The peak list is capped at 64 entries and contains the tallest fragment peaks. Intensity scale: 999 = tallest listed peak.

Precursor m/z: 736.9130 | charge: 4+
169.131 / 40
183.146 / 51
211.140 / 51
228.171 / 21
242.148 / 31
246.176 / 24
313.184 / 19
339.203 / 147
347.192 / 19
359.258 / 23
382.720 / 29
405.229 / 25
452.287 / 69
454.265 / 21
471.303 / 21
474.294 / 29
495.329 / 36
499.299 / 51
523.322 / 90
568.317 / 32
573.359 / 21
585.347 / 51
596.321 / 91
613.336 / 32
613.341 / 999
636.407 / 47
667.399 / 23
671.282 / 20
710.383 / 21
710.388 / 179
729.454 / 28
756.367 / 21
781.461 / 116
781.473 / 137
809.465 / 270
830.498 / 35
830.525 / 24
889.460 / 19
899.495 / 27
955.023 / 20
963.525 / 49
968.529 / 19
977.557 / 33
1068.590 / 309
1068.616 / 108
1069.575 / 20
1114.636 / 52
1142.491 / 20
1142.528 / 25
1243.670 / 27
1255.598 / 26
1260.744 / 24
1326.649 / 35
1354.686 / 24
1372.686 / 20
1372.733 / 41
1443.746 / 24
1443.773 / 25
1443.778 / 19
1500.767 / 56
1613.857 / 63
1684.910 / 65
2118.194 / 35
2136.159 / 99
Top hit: TRLGANPVPLQLAIGAEEHFTGVVDLVK
Reliability: confident
Formula: C133H218N36O39
Calculated monoisotopic mass: 2943.6182 Da
Error: +1.6 ppm
Bond coverage: 19 of 27
Organism: Escherichia coli
Observed mass: 2943.623 Da
Matched peaks: [(246.176, "y2"), (474.294, "y4"), (573.359, "y5"), (729.454, "y7"), (830.498, "y8"), (977.557, "y9"), (1114.636, "y10"), (1243.670, "y11"), (1372.733, "y12"), (1443.746, "y13"), (1500.767, "y14"), (1613.857, "y15"), (1684.910, "y16"), (899.495, "y17^2"), (963.525, "y18^2"), (2136.159, "y20"), (1068.590, "y20^2"), (499.299, "b5"), (613.341, "b6"), (710.388, "b7"), (809.465, "b8"), (405.229, "b8^2"), (1260.744, "b12"), (228.171, "y2-18"), (613.336, "y11-18^2"), (1354.686, "y12-18"), (955.023, "y18-17^2"), (2118.194, "y20-18"), (596.321, "b6-17"), (347.192, "b7-17^2"), (471.303, "a5"), (585.347, "a6"), (781.473, "a8"), (242.148, "int LQ"), (339.203, "int PLQ"), (452.287, "int PLQL"), (523.322, "int PLQLA"), (636.407, "int PLQLAI")]

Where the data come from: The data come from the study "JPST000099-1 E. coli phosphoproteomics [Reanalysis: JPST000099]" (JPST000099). Organism: Escherichia coli. Conditions of this sample: extract: phosphopeptide enrichment. Digestion: trypsin. What were the spectra measured on? TripleTOF 5600.